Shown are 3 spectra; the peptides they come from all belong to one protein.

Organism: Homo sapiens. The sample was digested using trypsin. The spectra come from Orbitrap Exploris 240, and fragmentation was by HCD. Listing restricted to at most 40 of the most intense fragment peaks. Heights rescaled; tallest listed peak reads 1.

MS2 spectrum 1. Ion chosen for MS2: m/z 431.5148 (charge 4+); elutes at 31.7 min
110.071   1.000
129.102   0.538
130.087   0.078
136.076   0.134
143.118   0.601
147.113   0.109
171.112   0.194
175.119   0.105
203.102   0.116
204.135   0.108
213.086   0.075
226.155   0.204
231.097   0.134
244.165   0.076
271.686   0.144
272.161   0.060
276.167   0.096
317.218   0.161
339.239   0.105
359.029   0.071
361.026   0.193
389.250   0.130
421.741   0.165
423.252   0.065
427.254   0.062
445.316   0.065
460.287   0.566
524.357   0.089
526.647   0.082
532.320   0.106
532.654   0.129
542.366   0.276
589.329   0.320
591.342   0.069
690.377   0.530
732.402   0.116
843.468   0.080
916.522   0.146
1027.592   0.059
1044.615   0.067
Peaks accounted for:
147.113	y1
204.135	y2
317.218	y3
445.316	y4
542.366	y5
271.686	y5++
532.320	y14+++
1044.615	b9
591.342	b10++
129.102	y1-H2O
130.087	y1-NH3
843.468	b7-NH3
1027.592	b9-NH3
427.254	p-NH3++++
339.239	internal-PKL
110.071	imm H
136.076	imm Y
532.654	y14+++ iso1
Best candidate: KLDRLAYIAHPKLGK
P(correct): 99%

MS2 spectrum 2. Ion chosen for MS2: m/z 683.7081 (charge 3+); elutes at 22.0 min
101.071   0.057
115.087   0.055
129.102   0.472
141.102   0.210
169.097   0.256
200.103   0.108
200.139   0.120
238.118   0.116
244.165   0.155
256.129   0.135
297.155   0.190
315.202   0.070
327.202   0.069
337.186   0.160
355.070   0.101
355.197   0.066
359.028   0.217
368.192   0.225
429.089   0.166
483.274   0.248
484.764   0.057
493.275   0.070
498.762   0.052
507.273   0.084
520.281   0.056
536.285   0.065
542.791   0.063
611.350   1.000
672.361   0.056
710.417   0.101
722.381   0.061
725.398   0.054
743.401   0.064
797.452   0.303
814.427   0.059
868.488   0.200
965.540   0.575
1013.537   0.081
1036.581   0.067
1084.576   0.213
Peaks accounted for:
244.165	y2
315.202	y3
611.350	y6
710.417	y7
797.452	y8
868.488	y9
965.540	y10
483.274	y10++
1036.581	y11
200.139	b2
672.361	b6
743.401	b7
1013.537	b10
507.273	b10++
1084.576	b11
542.791	b11++
129.102	y1-H2O
297.155	b3-H2O
725.398	b7-H2O
498.762	b10-NH3++
141.102	internal-AP-CO
169.097	internal-AP
200.103	internal-AQ
238.118	internal-PAS-H2O
256.129	internal-PAS
355.197	internal-PASV
368.192	internal-PAQA
101.071	imm Q
Best candidate: AKDQTKAQAAAPASVPAQAPK
P(correct): 99%

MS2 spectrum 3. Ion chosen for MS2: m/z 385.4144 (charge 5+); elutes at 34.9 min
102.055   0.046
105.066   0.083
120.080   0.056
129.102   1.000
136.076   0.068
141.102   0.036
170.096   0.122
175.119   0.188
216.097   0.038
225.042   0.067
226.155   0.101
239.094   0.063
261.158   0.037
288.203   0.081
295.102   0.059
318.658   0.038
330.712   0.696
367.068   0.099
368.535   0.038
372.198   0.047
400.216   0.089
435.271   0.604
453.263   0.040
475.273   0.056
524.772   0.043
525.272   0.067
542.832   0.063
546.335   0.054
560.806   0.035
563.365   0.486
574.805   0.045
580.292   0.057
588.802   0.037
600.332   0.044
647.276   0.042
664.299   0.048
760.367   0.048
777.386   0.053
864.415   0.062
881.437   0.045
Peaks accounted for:
175.119	y1
288.203	y2
435.271	y3
563.365	y4
330.712	y5++
216.097	b2
372.198	b3
664.299	b5
864.415	b7
525.272	b9++
574.805	b10++
546.335	y4-NH3
647.276	b5-NH3
226.155	internal-PK
261.158	internal-FL
400.216	internal-KGVD
102.055	imm E
120.080	imm F
136.076	imm Y
Best candidate: SQRYESLKGVDPKFLR
P(correct): 99%

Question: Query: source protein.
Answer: Large ribosomal subunit protein eL29 (RPL29, P47914).

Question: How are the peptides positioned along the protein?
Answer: SQRYESLKGVDPKFLR (26-41), KLDRLAYIAHPKLGK (92-106), AKDQTKAQAAAPASVPAQAPK (129-149).

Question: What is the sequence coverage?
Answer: Coverage 33% (52/159 residues).